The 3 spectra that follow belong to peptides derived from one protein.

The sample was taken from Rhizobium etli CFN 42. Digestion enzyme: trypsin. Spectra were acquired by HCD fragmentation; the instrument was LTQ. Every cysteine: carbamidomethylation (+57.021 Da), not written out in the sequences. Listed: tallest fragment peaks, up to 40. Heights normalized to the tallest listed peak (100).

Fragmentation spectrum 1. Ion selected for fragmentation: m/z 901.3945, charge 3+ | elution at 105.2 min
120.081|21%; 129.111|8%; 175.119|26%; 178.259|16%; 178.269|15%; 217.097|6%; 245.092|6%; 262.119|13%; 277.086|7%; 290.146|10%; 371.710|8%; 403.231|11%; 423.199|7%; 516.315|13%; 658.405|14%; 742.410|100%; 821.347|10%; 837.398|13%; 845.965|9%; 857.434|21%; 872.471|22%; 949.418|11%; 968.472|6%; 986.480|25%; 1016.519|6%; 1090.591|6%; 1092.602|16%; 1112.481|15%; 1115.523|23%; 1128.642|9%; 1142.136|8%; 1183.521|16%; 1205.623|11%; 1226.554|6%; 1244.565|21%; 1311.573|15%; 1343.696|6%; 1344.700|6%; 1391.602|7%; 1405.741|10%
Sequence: FNQSTAHYYAQM(+15.99)EEEDPELLDR (prob. 99%)
Interpreted peaks: y6 (742.410) | y1 (175.119) | y8 (986.480) | y9 (1115.523) | y7 (857.434) | immonium F (120.081) | y10 (1244.565) | b10 (1183.521) | b9 (1112.481) | b11 (1311.573) | y4 (516.315) | b2 (262.119) | b8 (949.418) | y3 (403.231) | y2 (290.146) | y6(2+) (371.710) | y11 (1391.602) | M(+15.99)E internal (277.086) | y8-18 (968.472) | b2-17 (245.092) | y10-18 (1226.554)

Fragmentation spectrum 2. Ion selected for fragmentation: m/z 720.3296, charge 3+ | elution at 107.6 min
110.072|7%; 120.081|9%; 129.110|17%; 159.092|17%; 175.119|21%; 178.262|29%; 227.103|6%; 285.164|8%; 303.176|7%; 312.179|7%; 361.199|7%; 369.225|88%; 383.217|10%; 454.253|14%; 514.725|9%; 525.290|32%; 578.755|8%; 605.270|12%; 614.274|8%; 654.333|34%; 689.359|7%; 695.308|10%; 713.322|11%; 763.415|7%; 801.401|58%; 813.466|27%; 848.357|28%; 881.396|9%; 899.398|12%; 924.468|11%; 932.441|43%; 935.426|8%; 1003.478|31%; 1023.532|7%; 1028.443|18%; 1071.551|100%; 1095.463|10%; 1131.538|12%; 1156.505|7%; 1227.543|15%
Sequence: ATHTNTSWEQAMFEAAAHR (prob. 99%)
Interpreted peaks: y7 (801.401) | y8 (932.441) | y6 (654.333) | y5 (525.290) | y9 (1003.478) | y1 (175.119) | b9 (1028.443) | immonium W (159.092) | b11 (1227.543) | y4 (454.253) | y10 (1131.538) | b11-18(2+) (605.270) | b8 (899.398) | b7 (713.322) | y3 (383.217) | b7-18 (695.308) | b9(2+) (514.725) | immonium F (120.081) | b8-18 (881.396) | b10(2+) (578.755) | b11(2+) (614.274) | b10 (1156.505) | y2 (312.179) | immonium H (110.072)

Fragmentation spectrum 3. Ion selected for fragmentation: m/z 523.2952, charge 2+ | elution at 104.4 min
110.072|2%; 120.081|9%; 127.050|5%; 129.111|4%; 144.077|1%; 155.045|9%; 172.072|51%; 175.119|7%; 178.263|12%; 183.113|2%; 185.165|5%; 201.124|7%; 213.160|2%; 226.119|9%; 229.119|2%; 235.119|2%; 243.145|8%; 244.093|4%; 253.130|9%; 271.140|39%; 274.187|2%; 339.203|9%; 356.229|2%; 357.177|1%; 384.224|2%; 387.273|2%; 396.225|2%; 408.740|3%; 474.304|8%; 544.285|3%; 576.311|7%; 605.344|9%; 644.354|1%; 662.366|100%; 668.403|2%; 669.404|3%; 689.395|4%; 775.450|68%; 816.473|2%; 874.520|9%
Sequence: GNVIGMSLVR (prob. 99%)
Interpreted peaks: y6 (662.366) | y7 (775.450) | b2 (172.072) | b3 (271.140) | y8 (874.520) | b2-17 (155.045) | y5 (605.344) | b3-18 (253.130) | y4 (474.304) | a3 (243.145) | y1 (175.119) | SL internal (201.124) | VI-28 internal (185.165) | y2 (274.187) | y3 (387.273) | VI internal (213.160) | SL-18 internal (183.113) | a4 (356.229) | b4 (384.224) | a2 (144.077) | y6-18 (644.354)

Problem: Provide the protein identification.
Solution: Alpha-mannosidase protein (RHE_PF00487, Q2JYF9).

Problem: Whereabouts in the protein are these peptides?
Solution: FNQSTAHYYAQMEEEDPELLDR (237-258), ATHTNTSWEQAMFEAAAHR (768-786), GNVIGMSLVR (811-820).

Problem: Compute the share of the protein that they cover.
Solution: The peptides include 51 of the 956 residues of the protein (5%).